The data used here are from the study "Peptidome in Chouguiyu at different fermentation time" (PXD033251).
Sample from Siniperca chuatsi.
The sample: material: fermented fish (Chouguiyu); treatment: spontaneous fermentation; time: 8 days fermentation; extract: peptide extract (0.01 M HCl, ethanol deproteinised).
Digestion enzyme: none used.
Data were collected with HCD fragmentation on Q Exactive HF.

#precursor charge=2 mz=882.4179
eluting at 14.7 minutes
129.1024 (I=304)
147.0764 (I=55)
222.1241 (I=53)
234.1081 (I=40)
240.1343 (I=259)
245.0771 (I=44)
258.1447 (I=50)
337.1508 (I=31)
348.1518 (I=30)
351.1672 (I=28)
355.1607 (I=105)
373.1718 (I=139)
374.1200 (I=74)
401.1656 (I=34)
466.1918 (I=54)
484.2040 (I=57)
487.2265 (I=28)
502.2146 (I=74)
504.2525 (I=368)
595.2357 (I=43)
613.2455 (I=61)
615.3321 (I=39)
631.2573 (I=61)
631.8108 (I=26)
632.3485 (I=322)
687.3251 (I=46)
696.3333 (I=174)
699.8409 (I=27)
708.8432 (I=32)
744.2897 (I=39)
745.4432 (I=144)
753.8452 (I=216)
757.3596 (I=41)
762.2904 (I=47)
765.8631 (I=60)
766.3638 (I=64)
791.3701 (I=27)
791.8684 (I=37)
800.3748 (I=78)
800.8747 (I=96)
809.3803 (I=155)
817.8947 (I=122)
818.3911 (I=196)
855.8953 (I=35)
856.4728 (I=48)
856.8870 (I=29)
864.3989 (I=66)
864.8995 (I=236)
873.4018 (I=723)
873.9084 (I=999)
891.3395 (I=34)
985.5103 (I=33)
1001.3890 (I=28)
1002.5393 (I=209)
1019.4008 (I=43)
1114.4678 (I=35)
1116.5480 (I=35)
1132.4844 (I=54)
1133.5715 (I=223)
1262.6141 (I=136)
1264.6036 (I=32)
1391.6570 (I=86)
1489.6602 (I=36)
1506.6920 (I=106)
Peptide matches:
1. EKDEEMEQIKRNSQ	near certain
Mods: none
Molecular formula: C70H118N22O29S
Monoisotopic mass: 1762.8156 Da
Error: +3.2 ppm
Intensity explained: 82%
Bonds covered: 13 of 13
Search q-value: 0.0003
Assigned peaks:
* 147.0764 = y1
* 234.1081 = y2
* 240.1343 = b2-H2O
* 245.0771 = int. DE
* 258.1447 = b2
* 348.1518 = y3
* 355.1607 = b3-H2O
* 373.1718 = b3
* 374.1200 = int. DEE
* 484.2040 = b4-H2O
* 487.2265 = y4-NH3
* 502.2146 = b4
* 504.2525 = y4
* 613.2455 = b5-H2O
* 631.2573 = b5
* 631.8108 = y10 2+
* 632.3485 = y5
* 687.3251 = y11-H2O 2+
* 696.3333 = y11 2+
* 699.8409 = b11-H2O 2+
* 708.8432 = b11 2+
* 744.2897 = b6-H2O
* 753.8452 = y12 2+
* 762.2904 = b6
* 765.8631 = b12 2+
* 766.3638 = b12 2+ isotope
* 800.3748 = b13-H2O 2+
* 800.8747 = b13-NH3 2+
* 809.3803 = b13 2+
* 817.8947 = y13 2+
* 818.3911 = y13 2+ isotope
* 873.4018 = p-H2O 2+
* 873.9084 = p-NH3 2+
* 891.3395 = b7
* 985.5103 = y8-NH3
* 1001.3890 = b8-H2O
* 1002.5393 = y8
* 1019.4008 = b8
* 1114.4678 = b9-H2O
* 1116.5480 = y9-NH3
* 1132.4844 = b9
* 1133.5715 = y9
* 1262.6141 = y10
* 1391.6570 = y11
* 1489.6602 = y12-NH3
* 1506.6920 = y12